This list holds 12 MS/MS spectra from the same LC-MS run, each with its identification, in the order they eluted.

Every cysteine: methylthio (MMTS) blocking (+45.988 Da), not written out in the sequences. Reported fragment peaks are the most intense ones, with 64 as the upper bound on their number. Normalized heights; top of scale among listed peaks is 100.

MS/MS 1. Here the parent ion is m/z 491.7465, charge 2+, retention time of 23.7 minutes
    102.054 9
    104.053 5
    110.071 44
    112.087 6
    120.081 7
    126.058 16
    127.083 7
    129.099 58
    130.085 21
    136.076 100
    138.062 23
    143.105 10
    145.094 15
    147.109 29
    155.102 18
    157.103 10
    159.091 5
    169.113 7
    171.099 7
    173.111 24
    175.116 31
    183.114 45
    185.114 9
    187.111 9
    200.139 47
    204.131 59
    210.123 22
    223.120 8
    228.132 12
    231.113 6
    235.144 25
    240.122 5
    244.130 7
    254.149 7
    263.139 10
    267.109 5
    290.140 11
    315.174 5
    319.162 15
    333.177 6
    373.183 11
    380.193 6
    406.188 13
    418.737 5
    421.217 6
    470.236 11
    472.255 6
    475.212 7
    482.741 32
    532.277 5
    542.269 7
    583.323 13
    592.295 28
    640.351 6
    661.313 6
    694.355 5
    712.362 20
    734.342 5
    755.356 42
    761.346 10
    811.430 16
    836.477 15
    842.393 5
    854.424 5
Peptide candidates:
- QVYVSSDGK	secure
Monoisotopic mass: 981.4767 Da | Order not shown by the fragments: V4-S5, G8-K9
Annotation: 204.131 [y2], 319.162 [y3], 406.188 [y4], 592.295 [y6], 755.356 [y7], 854.424 [y8], 228.132 [b2], 130.085 [y1-NH3], 187.111 [y2-NH3], 475.212 [y5-H2O], 210.123 [b2-H2O], 373.183 [b3-H2O], 472.255 [b4-H2O], 761.346 [b7-H2O], 200.139 [a2], 482.741 [p-H2O²⁺], 235.144 [internal VY-CO], 263.139 [internal VY], 136.076 [immonium Y]
Looks chimeric with: ATVELHEGK/2 at m/z 492.26, with 333.177 [y3], 470.236 [y4], 583.323 [y5], 712.362 [y6], 811.430 [y7]

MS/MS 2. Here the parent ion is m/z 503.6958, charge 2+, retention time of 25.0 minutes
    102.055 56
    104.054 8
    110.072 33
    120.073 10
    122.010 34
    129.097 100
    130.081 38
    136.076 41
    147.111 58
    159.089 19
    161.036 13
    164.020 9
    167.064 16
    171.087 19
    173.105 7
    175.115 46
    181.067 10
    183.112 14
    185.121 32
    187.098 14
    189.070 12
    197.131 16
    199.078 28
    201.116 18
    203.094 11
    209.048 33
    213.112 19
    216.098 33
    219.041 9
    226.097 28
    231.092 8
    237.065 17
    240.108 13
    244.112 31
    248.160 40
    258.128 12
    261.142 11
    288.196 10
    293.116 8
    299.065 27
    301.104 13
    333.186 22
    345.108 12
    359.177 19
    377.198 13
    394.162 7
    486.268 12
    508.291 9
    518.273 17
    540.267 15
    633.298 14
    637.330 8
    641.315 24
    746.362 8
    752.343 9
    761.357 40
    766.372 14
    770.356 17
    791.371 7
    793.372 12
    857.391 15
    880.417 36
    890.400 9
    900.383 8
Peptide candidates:
- CSETYETK	secure
Monoisotopic mass: 1005.3783 Da | Order not shown by the fragments: none
Annotation: 147.111 [y1], 248.160 [y2], 377.198 [y3], 540.267 [y4], 641.315 [y5], 770.356 [y6], 857.391 [y7], 752.343 [y6-H2O], 122.010 [a1], 394.162 [internal ETY], 102.055 [immonium E], 136.076 [immonium Y]

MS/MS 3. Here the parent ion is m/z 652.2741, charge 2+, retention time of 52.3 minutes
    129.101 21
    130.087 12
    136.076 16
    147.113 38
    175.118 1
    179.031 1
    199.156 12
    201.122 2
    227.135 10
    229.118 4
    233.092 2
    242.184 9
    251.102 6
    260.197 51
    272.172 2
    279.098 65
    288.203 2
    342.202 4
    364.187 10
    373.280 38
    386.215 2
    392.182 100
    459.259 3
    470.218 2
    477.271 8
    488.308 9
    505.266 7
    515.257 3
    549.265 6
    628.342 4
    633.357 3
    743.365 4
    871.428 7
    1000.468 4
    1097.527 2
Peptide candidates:
- GCPEQDIENPR	probable
Monoisotopic mass: 1302.5333 Da | Species: Gallus gallus | Order not shown by the fragments: G1-C2
Annotation: 175.118 [y1], 272.172 [y2], 386.215 [y3], 515.257 [y4], 628.342 [y5], 743.365 [y6], 871.428 [y7], 1000.468 [y8], 1097.527 [y9], 549.265 [y9²⁺], 179.031 [a2]

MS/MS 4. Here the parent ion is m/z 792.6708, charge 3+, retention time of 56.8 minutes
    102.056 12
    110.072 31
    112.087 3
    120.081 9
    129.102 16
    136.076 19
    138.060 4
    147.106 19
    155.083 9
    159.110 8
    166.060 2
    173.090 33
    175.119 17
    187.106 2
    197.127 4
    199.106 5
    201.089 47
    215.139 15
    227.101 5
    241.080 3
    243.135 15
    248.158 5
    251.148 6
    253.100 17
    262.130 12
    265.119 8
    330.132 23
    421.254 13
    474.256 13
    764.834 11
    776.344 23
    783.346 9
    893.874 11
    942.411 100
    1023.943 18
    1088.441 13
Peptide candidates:
- AEEYPEETEEREESTTGFDK	probable
Monoisotopic mass: 2374.9925 Da | Species: Gallus gallus | Order not shown by the fragments: A1-E2, T8-K20
Annotation: 764.834 [y13²⁺], 893.874 [y15²⁺], 942.411 [y16²⁺], 1023.943 [y17²⁺], 201.089 [b2], 330.132 [b3], 129.102 [y1-H2O], 173.090 [a2], 199.106 [internal PE-CO], 227.101 [internal PE], 102.056 [immonium E], 112.087 [immonium R-NH3], 120.081 [immonium F], 136.076 [immonium Y]

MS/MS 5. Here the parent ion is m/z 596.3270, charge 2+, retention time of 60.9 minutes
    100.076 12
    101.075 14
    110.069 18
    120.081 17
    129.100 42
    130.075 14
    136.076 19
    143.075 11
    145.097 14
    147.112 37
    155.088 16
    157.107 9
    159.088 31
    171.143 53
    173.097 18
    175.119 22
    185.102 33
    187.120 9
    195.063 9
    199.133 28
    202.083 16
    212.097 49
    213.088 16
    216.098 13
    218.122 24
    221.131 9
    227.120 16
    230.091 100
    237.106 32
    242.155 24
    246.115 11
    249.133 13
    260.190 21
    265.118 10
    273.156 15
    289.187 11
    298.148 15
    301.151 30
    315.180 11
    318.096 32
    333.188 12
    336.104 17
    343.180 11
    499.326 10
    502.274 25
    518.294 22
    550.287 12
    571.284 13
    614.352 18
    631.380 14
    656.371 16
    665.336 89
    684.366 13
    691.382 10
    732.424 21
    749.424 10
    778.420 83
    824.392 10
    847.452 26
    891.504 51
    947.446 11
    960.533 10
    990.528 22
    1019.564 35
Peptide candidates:
- ATGALLYNAAAR	secure
Monoisotopic mass: 1190.6408 Da | Order not shown by the fragments: A1-T2, G3-A4, N8-A11
Annotation: 175.119 [y1], 502.274 [y5], 665.336 [y6], 778.420 [y7], 891.504 [y8], 1019.564 [y10], 301.151 [b4], 157.107 [y1-H2O], 145.097 [a2], 273.156 [a4], 136.076 [immonium Y]

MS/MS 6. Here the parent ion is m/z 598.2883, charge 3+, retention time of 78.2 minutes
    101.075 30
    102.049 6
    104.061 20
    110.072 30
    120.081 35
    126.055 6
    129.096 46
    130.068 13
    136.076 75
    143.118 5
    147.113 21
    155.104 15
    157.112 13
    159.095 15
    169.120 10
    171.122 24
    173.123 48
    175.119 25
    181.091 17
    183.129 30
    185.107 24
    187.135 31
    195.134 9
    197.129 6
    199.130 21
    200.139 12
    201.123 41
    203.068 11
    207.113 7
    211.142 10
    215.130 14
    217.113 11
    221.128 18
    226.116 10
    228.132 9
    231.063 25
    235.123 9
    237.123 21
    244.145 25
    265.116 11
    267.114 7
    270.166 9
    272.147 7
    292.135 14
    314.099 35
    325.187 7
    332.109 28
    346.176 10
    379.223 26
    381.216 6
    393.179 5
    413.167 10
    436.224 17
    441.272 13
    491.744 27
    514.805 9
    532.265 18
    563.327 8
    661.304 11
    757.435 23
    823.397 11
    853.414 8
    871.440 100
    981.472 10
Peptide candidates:
- DDTVVTYQPLEHYGR	probable
Monoisotopic mass: 1791.8428 Da | Species: Gallus gallus | Order not shown by the fragments: V4-Q8, P9-L10, H12-G14
Annotation: 175.119 [y1], 532.265 [y4], 661.304 [y5], 871.440 [y7], 436.224 [y7²⁺], 231.063 [b2], 332.109 [b3], 491.744 [y8-NH3²⁺], 314.099 [b3-H2O], 413.167 [b4-H2O], 203.068 [a2], 393.179 [internal TYQ], 110.072 [immonium H], 136.076 [immonium Y]

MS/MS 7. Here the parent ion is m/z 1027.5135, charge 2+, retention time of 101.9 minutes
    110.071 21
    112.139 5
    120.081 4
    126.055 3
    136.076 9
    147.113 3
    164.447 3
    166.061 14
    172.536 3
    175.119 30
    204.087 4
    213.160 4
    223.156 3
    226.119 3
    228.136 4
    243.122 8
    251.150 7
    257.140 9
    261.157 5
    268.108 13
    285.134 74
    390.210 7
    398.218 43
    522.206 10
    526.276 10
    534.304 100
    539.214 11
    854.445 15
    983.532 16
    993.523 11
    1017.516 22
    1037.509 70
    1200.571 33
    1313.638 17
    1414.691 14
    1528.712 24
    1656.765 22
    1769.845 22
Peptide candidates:
- FHLQNTLYPQYDPVYR	secure
Monoisotopic mass: 2053.0058 Da | Order not shown by the fragments: F1-H2, P9-D12, P13-Y15
Annotation: 175.119 [y1], 534.304 [y4], 1037.509 [y8], 1200.571 [y9], 1313.638 [y10], 1414.691 [y11], 285.134 [b2], 398.218 [b3], 526.276 [b4], 854.445 [b7], 1017.516 [b8], 257.140 [a2], 223.156 [internal HL-CO], 226.119 [internal PQ], 251.150 [internal HL], 110.071 [immonium H], 120.081 [immonium F], 136.076 [immonium Y]

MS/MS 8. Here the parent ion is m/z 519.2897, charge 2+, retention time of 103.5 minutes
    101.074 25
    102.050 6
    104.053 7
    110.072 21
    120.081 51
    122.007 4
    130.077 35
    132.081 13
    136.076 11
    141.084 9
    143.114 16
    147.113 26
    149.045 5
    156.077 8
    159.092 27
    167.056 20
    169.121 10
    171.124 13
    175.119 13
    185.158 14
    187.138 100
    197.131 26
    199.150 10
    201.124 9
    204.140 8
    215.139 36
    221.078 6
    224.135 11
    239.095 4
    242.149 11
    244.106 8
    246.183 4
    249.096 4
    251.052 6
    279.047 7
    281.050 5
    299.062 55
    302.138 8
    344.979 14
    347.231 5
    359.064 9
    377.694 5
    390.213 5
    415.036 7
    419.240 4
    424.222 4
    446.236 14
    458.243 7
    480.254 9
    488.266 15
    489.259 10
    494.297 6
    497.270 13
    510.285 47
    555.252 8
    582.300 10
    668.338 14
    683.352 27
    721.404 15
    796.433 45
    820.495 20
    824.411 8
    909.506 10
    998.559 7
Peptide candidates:
- QLLEEHIR	probable
Monoisotopic mass: 1036.5665 Da | Species: Gallus gallus | Order not shown by the fragments: E4-I7
Annotation: 175.119 [y1], 683.352 [y5], 796.433 [y6], 909.506 [y7], 242.149 [b2], 390.213 [y6-NH3²⁺], 224.135 [b2-H2O], 510.285 [p-H2O²⁺], 110.072 [immonium H]

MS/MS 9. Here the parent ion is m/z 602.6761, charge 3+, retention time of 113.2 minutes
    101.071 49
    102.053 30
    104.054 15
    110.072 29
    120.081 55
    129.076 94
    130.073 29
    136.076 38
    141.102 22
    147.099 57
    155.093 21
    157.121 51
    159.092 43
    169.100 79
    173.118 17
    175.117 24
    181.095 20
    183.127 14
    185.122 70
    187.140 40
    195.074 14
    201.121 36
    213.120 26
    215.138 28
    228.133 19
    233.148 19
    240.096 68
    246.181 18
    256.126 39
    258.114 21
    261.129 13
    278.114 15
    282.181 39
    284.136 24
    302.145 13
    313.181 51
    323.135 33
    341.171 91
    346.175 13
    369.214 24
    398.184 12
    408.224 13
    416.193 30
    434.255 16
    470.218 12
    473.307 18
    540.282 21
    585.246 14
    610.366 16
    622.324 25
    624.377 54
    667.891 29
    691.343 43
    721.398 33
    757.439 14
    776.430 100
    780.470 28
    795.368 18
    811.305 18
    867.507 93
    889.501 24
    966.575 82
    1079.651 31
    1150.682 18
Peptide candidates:
- EQTLSPAIVSGLHNIVK	secure
Monoisotopic mass: 1805.0047 Da | Species: Gallus gallus | Order not shown by the fragments: E1-L4, G11-L12, N14-I15, V16-K17
Annotation: 246.181 [y2], 473.307 [y4], 610.366 [y5], 780.470 [y7], 867.507 [y8], 434.255 [y8²⁺], 966.575 [y9], 1079.651 [y10], 1150.682 [y11], 624.377 [y12²⁺], 667.891 [y13²⁺], 240.096 [b2-H2O], 102.053 [a1], 282.181 [internal PAI], 369.214 [internal LSPA], 101.071 [immonium Q], 110.072 [immonium H]

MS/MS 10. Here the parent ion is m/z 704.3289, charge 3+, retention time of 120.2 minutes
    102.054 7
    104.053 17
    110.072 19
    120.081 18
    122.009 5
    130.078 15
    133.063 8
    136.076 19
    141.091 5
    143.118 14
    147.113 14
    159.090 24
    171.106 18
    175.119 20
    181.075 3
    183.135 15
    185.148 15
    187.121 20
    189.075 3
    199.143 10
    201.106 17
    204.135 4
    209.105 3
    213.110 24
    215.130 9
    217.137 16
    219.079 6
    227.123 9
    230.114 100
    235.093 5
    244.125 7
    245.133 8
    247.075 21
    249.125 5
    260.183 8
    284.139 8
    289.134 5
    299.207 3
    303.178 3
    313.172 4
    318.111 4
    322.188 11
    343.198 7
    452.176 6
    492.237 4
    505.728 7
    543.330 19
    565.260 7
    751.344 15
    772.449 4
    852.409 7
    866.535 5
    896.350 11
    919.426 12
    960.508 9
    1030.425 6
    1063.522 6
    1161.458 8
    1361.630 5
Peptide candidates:
- TPPNEALEPENPAWICQR	probable
Monoisotopic mass: 2109.9612 Da | Species: Gallus gallus | Order not shown by the fragments: T1-E8, P9-N11, P12-A13
Annotation: 175.119 [y1], 303.178 [y2], 452.176 [y3], 565.260 [y4], 751.344 [y5], 919.426 [y7], 852.409 [b8], 102.054 [immonium E], 159.090 [immonium W]

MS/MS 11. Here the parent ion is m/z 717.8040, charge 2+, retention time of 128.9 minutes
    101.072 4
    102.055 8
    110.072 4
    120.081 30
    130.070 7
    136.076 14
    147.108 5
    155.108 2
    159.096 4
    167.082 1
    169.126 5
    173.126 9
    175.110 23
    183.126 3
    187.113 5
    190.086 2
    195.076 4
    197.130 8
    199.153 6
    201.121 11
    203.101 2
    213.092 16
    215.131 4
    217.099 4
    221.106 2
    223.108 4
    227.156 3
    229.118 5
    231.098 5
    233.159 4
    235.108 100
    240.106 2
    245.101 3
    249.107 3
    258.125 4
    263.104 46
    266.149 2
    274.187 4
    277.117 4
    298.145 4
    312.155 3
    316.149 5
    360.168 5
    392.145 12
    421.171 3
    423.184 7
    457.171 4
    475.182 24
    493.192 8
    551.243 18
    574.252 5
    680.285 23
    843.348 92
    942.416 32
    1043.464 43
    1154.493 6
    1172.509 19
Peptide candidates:
- DFETVYEQCVR	secure
Monoisotopic mass: 1433.5955 Da | Species: Gallus gallus | Order not shown by the fragments: D1-F2, V10-R11
Annotation: 274.187 [y2], 423.184 [y3], 551.243 [y4], 680.285 [y5], 843.348 [y6], 942.416 [y7], 1043.464 [y8], 1172.509 [y9], 263.104 [b2], 392.145 [b3], 493.192 [b4], 1154.493 [y9-H2O], 475.182 [b4-H2O], 574.252 [b5-H2O], 235.108 [a2], 203.101 [internal ET-CO], 231.098 [internal ET], 277.117 [internal FE], 421.171 [internal YEQ], 101.072 [immonium Q], 102.055 [immonium E], 120.081 [immonium F], 136.076 [immonium Y]

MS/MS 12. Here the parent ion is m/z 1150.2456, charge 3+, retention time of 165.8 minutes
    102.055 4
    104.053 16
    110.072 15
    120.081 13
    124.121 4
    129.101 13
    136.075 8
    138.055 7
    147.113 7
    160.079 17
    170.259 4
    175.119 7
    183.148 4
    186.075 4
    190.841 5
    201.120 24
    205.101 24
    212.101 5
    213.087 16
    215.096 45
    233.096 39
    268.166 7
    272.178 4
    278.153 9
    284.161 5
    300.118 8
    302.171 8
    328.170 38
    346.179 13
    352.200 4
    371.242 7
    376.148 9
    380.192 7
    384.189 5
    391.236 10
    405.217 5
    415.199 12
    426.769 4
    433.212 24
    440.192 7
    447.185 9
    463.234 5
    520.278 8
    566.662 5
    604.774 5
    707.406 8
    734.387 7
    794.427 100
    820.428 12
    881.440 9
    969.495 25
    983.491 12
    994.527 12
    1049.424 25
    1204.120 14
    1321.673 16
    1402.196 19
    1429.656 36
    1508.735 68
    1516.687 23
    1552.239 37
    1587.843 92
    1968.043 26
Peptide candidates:
- MTISPDYAYGSTGHPGIIPPNATLIFDVELMK	probable
Monoisotopic mass: 3447.7095 Da | Order not shown by the fragments: M1-T2, P5-Y9, G10-I18, P19-L24, F26-V28
Annotation: 147.113 [y1], 278.153 [y2], 391.236 [y3], 520.278 [y4], 881.440 [y7], 994.527 [y8], 1587.843 [y14], 794.427 [y14²⁺], 1204.120 [y23²⁺], 1508.735 [y28²⁺], 233.096 [b2], 346.179 [b3], 433.212 [b4], 129.101 [y1-H2O], 328.170 [b3-H2O], 415.199 [b4-H2O], 205.101 [a2], 405.217 [a4], 212.101 [internal PN], 213.087 [internal PD], 268.166 [internal PGI], 284.161 [internal TIS-H2O], 300.118 [internal SPD], 302.171 [internal TIS], 376.148 [internal PDY], 380.192 [internal PPNA], 384.189 [internal PNAT], 447.185 [internal PDYA], 102.055 [immonium E], 104.053 [immonium M], 110.072 [immonium H], 120.081 [immonium F], 136.075 [immonium Y]

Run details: The sample material stems from Gallus gallus. Sample conditions: strain: specific-pathogen-free White Leghorn; material: spleen; time: 4 days post-infection. The proteins were cleaved with trypsin. Data were collected on Q Exactive.